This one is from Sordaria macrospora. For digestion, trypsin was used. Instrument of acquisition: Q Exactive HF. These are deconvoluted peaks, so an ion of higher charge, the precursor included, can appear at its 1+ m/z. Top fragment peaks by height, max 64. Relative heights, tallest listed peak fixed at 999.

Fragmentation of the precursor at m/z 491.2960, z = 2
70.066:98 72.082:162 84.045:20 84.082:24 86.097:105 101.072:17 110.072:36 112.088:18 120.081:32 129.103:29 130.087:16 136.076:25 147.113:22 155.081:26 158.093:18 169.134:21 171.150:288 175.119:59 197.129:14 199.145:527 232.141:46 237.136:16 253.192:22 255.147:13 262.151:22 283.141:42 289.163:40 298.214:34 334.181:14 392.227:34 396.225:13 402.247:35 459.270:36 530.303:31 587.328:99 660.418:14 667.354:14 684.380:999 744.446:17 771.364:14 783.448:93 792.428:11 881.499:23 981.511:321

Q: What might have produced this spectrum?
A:
* VVVPGQIGGR (confidence 99%)

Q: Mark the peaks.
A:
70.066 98 imm(P)
72.082 162 imm(V)
84.045 20 imm(Q-NH3)
84.082 24 unassigned
86.097 105 imm(L/I)
101.072 17 imm(Q)
110.072 36 unassigned
112.088 18 imm(R-NH3)
120.081 32 unassigned
129.103 29 unassigned
130.087 16 unassigned
136.076 25 unassigned
147.113 22 unassigned
155.081 26 PG internal
158.093 18 y1-NH3
169.134 21 VP-CO internal
171.150 288 a2
175.119 59 y1
197.129 14 VP internal
199.145 527 b2
232.141 46 y2
237.136 16 unassigned
253.192 22 unassigned
255.147 13 unassigned
262.151 22 unassigned
283.141 42 PGQ internal
289.163 40 y3
298.214 34 b3
334.181 14 y7-NH3^2
392.227 34 y8^2
396.225 13 PGQI internal
402.247 35 y4
459.270 36 unassigned
530.303 31 y5
587.328 99 y6
660.418 14 unassigned
667.354 14 y7-NH3
684.380 999 y7
744.446 17 unassigned
771.364 14 unassigned
783.448 93 y8
792.428 11 unassigned
881.499 23 unassigned
981.511 321 unassigned

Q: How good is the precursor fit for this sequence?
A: +0.7 ppm, based on a calculated m/z of 491.2956.

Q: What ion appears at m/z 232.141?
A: The identity of the m/z 232.141 peak is y2: the last 2 residues (GR), charge 1+.